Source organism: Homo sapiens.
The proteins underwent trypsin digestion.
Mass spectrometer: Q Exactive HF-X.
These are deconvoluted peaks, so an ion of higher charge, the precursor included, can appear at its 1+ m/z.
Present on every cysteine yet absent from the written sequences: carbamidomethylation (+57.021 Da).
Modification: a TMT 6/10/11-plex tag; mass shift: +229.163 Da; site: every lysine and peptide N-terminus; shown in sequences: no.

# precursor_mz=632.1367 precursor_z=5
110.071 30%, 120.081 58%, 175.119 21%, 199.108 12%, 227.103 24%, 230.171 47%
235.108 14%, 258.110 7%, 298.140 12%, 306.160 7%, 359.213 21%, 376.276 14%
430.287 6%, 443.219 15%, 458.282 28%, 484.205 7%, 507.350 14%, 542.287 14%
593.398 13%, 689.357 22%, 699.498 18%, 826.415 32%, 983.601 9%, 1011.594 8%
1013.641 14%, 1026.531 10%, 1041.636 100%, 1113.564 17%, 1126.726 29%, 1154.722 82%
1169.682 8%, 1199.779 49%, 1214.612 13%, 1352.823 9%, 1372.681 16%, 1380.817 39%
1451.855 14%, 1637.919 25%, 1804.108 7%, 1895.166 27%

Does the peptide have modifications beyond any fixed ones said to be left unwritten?
No, none to report.

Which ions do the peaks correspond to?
[(175.119, "y1 +R"), (306.160, "y2 +M"), (443.219, "y3 +H"), (542.287, "y4 +V"), (689.357, "y5 +F"), (826.415, "y6 +H"), (1026.531, "y8 +SL"), (1113.564, "y9 +S"), (1214.612, "y10 +T"), (1372.681, "y12 +GT"), (359.213, "b1 +E"), (458.282, "b2 +V"), (1041.636, "b5 +PEK"), (1154.722, "b6 +L"), (1380.817, "b8 +PE"), (1451.855, "b9 +A"), (1637.919, "b11 +AD"), (430.287, "a2"), (1013.641, "a5"), (1126.726, "a6"), (1352.823, "a8"), (199.108, "PE-CO internal"), (227.103, "PE internal"), (258.110, "AAD internal"), (298.140, "PEA internal"), (484.205, "PEAAD internal"), (110.071, "H immonium"), (120.081, "F immonium"), (230.171, "cleaved tag")]

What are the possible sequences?
EVPEKLPEAADFGTTSSLHFVHMR
Confidence: 99%

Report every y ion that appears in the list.
y1, y2, y3, y4, y5, y6, y8, y9, y10 and y12.

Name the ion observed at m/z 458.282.
Ion b2 is the peak at m/z 458.282: the first 2 residues (EV), charge 1+.